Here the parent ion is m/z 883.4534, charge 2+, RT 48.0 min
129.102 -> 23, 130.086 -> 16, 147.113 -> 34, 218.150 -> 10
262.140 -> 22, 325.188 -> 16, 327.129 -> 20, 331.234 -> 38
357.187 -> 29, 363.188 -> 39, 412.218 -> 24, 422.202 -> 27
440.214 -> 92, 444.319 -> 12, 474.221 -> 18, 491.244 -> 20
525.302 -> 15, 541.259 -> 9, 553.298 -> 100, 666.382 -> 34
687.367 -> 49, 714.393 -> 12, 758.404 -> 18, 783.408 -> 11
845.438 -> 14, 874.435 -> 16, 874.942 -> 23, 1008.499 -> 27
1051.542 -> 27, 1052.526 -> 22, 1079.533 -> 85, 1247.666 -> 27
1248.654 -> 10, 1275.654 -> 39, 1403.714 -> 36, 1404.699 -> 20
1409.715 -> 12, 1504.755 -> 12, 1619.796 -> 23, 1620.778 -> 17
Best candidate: AERPFIMYAPVQTDK, probability 99%
PTMs: none
Formula: C80H124N20O23S
Mass error: +3.0 ppm
Share of listed intensity explained: 58%
Cleavages seen: 10 of 14
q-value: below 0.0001
From protein: Predicted Zn-dependent peptidase (SAMN05192540_2771, A0A1H4R627)
Protein positions: 774-788
Assignments: 129.102 (y1-H2O), 130.086 (y1-NH3), 147.113 (y1), 262.140 (y2), 325.188 (internal PVQ), 357.187 (b3), 363.188 (y3), 474.221 (y4-NH3), 491.244 (y4), 541.259 (internal PVQTD), 687.367 (y6), 714.393 (b6), 758.404 (y7), 783.408 (y13²⁺), 845.438 (b7), 874.942 (prec-NH3²⁺), 1008.499 (b8), 1051.542 (a9), 1079.533 (b9), 1247.666 (a11), 1275.654 (b11), 1403.714 (b12), 1409.715 (y12), 1504.755 (b13), 1619.796 (b14)

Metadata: Material from Maribacter sp. MAR_2009_72 was analysed. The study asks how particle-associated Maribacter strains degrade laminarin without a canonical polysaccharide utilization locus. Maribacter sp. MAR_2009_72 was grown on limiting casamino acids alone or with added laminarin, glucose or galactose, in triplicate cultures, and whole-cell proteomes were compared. The sample: strain: MAR_2009_72 (DSM 29384); material: cells; medium: HaHa_100V with 0.3 g/L casamino acids; treatment: galactose; dose: 2 g/L; time: harvest at OD600 0.25. Proteolytic enzyme: trypsin. For these measurements the instrument was Q Exactive HF and fragmentation was done by HCD.